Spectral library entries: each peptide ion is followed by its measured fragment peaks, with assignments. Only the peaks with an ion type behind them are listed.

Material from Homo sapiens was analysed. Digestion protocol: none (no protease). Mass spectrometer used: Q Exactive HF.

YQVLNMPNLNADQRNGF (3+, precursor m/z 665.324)
166.0869 136 y(1)
212.1033 393 internal PN
228.1346 267 internal QV
275.1031 125 b(2)-NH3
292.1296 999 b(2)
325.1875 165 internal PNL
327.2030 348 internal VLN
391.1972 297 b(3)
439.2297 208 internal PNLN
604.2827 188 y(5)-NH3
621.3085 931 y(5)
736.3392 263 y(6)
749.3665 154 b(6)
790.3442 156 y(7)-NH3
807.3732 552 y(7)
921.4140 701 y(8)
1245.6005 173 y(11)
Reliability: 99%

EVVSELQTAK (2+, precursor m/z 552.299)
84.0450 117 imm E-H2O
84.0814 747 imm K-NH3
86.0970 449 imm L/I
101.0714 85 imm Q
102.0554 155 a(1)
129.1026 999 y(1)-H2O
130.0865 101 y(1)-NH3
147.1129 141 y(1)
201.1236 781 a(2)
211.1076 121 b(2)-H2O
218.1500 68 y(2)
229.1184 276 b(2)
310.1757 67 b(3)-H2O
319.1978 124 y(3)
447.2564 73 y(4)
560.3396 291 y(5)
689.3786 179 y(6)
776.4141 971 y(7)
875.4835 404 y(8)
Reliability: 99%

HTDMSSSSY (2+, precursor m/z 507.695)
74.0609 70 imm T
110.0718 422 imm H
136.0760 798 imm Y
147.0769 87 internal SS-CO
157.0613 63 internal SS-H2O
175.0719 44 internal SS
182.0816 999 y(1)
239.1141 195 b(2)
251.1028 105 y(2)-H2O
269.1137 392 y(2)
286.6105 49 b(5)²⁺
354.1414 106 b(3)
485.1831 175 b(4)
554.2045 139 b(5)-H2O
572.2145 122 b(5)
641.2371 184 b(6)-H2O
659.2485 121 b(6)
728.2670 209 b(7)-H2O
746.2794 50 b(7)
815.2994 116 b(8)-H2O
833.3071 42 b(8)
Reliability: 99%

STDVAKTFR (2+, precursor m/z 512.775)
72.0815 258 imm V
74.0607 65 imm T
84.0814 630 imm K-NH3
120.0811 153 imm F
161.0923 191 a(2)
171.0765 194 b(2)-H2O
175.1191 97 y(1)
187.1079 129 internal DV-CO
189.0871 211 b(2)
200.1396 102 internal AK
215.1030 62 internal DV
217.0824 60 internal TD
286.1034 392 b(3)-H2O
304.1137 316 b(3)
322.1878 37 y(2)
375.1872 92 a(4)
403.1834 38 b(4)
423.2362 224 y(3)
551.3301 413 y(4)
622.3672 999 y(5)
721.4340 244 y(6)
836.4641 668 y(7)
937.5114 113 y(8)
1024.5414 437 p
Reliability: 99%